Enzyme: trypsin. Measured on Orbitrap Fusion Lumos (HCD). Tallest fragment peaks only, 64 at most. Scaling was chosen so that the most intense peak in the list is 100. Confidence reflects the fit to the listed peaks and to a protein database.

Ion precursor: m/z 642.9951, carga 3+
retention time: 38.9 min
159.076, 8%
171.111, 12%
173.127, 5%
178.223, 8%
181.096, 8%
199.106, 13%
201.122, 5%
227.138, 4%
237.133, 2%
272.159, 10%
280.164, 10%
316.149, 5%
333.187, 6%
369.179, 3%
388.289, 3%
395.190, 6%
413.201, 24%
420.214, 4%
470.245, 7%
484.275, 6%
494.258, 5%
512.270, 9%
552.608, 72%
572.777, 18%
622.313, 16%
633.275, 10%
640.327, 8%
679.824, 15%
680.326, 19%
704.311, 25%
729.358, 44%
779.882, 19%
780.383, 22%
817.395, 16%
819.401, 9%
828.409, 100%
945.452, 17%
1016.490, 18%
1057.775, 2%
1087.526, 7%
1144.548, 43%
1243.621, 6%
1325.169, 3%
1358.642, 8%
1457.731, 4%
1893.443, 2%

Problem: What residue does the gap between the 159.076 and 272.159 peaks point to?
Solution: The spacing comes out at 113.083. That corresponds to leucine or isoleucine (L/I), residue mass 113.084.

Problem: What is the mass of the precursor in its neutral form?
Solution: It is 1925.963 Da, since (m/z − 1.00728) × 3 gives that value.

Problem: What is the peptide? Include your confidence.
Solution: TGIPTVDVGAAQLAM[Dioxidation]HSAR
Confidence in the match: probable

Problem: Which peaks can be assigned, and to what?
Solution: 333.187 -> y3; 470.245 -> y4; 633.275 -> y5; 704.311 -> y6; 817.395 -> y7; 945.452 -> y8; 1016.490 -> y9; 1087.526 -> y10; 1144.548 -> y11; 572.777 -> y11²⁺; 1243.621 -> y12; 622.313 -> y12²⁺; 1358.642 -> y13; 679.824 -> y13²⁺; 729.358 -> y14²⁺; 779.882 -> y15²⁺; 828.409 -> y16²⁺; 552.608 -> y16³⁺; 159.076 -> b2; 272.159 -> b3; 1457.731 -> b15; 819.401 -> y16-H2O²⁺; 171.111 -> internal GI; 173.127 -> internal TV-CO; 181.096 -> internal PT-H2O; 199.106 -> internal PT; 201.122 -> internal TV; 316.149 -> internal TVD; 413.201 -> internal PTVD; 512.270 -> internal PTVDV; 680.326 -> y13²⁺ isotope; 780.383 -> y15²⁺ isotope